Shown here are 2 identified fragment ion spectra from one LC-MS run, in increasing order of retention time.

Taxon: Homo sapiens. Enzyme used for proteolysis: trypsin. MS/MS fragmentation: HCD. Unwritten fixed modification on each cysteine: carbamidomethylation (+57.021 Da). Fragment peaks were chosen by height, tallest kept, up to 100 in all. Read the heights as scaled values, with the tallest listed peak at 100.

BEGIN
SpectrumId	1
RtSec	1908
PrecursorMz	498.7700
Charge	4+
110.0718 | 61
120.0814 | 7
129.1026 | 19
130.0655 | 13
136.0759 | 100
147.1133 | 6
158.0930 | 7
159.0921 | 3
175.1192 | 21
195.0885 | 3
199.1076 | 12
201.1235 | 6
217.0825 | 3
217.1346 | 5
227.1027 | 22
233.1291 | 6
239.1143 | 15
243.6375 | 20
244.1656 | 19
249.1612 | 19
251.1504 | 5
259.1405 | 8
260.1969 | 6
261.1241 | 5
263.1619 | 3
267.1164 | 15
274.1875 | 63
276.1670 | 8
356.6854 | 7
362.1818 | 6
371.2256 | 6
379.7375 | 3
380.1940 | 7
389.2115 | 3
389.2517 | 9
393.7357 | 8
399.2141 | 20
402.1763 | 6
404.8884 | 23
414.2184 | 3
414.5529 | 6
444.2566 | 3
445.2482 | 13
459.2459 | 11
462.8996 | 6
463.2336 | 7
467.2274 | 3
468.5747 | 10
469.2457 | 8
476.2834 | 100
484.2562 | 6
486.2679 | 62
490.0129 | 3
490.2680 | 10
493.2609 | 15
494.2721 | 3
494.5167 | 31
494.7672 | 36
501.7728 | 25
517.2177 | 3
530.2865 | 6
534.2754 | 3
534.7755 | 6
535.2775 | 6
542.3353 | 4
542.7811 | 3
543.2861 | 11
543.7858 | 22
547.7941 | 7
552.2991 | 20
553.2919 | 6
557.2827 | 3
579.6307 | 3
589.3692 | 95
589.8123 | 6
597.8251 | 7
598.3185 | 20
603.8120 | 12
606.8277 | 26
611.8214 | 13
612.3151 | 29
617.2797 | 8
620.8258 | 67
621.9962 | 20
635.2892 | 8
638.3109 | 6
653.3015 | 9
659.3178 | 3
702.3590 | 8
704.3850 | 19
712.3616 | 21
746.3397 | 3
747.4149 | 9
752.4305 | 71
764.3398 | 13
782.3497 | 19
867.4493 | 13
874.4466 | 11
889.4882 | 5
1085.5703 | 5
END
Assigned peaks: 175.12 (y1) | 276.17 (y2) | 389.25 (y3) | 476.28 (y4) | 589.37 (y5) | 752.43 (y6) | 889.49 (y7) | 445.25 (y7^2) | 553.29 (y9^2) | 603.81 (y10^2) | 622.00 (y15^3) | 129.10 (b2^2) | 393.74 (b6^2) | 444.26 (b7^2) | 501.77 (b8^2) | 552.30 (b9^2) | 620.83 (b10^2) | 414.22 (b10^3) | 702.36 (b11^2) | 468.57 (b11^3) | 535.28 (b13^3) | 158.09 (y1-NH3) | 259.14 (y2-NH3) | 263.16 (b4-NH3^2) | 493.26 (b8-NH3^2) | 1085.57 (b9-H2O) | 543.29 (b9-H2O^2) | 543.79 (b9-NH3^2) | 611.82 (b10-H2O^2) | 612.32 (b10-NH3^2) | 494.27 (p-H2O^4) | 494.52 (p-NH3^4) | 199.11 (internal EP-CO) | 201.12 (internal LS) | 217.08 (internal TD) | 227.10 (internal EP) | 239.11 (internal TH) | 402.18 (internal THY) | 110.07 (immonium H) | 120.08 (immonium F) | 136.08 (immonium Y) | 494.77 (p-NH3^4+i)
Proposed peptides:
1) KKREPFTDTHYLSLTR (confidence 99%)
Modifications: none
Error: -4.0 ppm

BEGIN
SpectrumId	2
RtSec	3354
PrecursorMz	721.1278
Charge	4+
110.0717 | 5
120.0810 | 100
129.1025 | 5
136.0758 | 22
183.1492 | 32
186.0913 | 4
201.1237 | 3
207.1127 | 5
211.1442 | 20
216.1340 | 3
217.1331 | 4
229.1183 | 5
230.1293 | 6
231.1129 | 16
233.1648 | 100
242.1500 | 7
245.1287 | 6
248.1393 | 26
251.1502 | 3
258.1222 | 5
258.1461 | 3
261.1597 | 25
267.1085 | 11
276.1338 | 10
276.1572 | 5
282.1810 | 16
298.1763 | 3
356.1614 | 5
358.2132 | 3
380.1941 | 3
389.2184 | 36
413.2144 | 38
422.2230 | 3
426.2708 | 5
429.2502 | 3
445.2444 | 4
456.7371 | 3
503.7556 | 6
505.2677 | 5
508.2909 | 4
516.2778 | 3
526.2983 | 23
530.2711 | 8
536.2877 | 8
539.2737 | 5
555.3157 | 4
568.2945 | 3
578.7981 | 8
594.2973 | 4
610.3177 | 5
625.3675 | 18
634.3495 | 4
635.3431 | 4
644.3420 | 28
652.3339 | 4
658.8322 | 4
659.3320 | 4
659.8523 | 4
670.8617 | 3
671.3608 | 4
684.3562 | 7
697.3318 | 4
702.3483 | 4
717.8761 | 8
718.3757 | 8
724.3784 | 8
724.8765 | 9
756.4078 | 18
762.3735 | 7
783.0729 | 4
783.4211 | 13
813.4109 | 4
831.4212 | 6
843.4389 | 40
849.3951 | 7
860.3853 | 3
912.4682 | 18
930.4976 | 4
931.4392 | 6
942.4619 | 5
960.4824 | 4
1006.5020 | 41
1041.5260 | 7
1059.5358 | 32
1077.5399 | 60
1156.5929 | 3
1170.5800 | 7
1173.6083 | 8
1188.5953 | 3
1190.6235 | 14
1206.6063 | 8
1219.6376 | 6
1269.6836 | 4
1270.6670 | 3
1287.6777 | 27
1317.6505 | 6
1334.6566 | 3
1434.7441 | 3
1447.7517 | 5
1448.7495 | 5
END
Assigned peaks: 276.16 (y2) | 413.21 (y3) | 207.11 (y3^2) | 526.30 (y4) | 625.37 (y5) | 756.41 (y6) | 843.44 (y7) | 422.22 (y7^2) | 1006.50 (y8) | 503.76 (y8^2) | 1077.54 (y9) | 539.27 (y9^2) | 1190.62 (y10) | 1287.68 (y11) | 644.34 (y11^2) | 1434.74 (y12) | 717.88 (y12^2) | 1173.61 (y20^2) | 684.36 (y23^4) | 261.16 (b2) | 389.22 (b3) | 536.29 (b4) | 1219.64 (b10) | 610.32 (b10^2) | 659.85 (b11^2) | 1447.75 (b12) | 724.38 (b12^2) | 912.47 (b23^3) | 129.10 (y1-H2O) | 258.15 (y2-H2O) | 508.29 (y4-H2O) | 1059.54 (y9-H2O) | 530.27 (y9-H2O^2) | 635.34 (y11-H2O^2) | 233.16 (a2) | 183.15 (internal PL-CO) | 201.12 (internal LS) | 211.14 (internal PL) | 216.13 (internal SK) | 217.13 (internal FP-CO) | 229.12 (internal EV) | 242.15 (internal IQ) | 245.13 (internal FP) | 248.14 (internal QF-CO) | 251.15 (internal IH) | 267.11 (internal HE) | 276.13 (internal QF) | 282.18 (internal PIA) | 298.18 (internal PLS) | 358.21 (internal FPL) | 380.19 (internal IHE) | 426.27 (internal PLSK) | 429.25 (internal FPIA) | 445.24 (internal FPLS) | 555.32 (internal PLSKE) | 110.07 (immonium H) | 120.08 (immonium F) | 136.08 (immonium Y) | 718.38 (y12^2+i) | 724.88 (b12^2+i) | 1448.75 (b12+i)
Proposed peptides:
1) FIQFPLSKEEVEFPIAYSMVIHEK (confidence 99%)
Modifications: none
Error: +1.7 ppm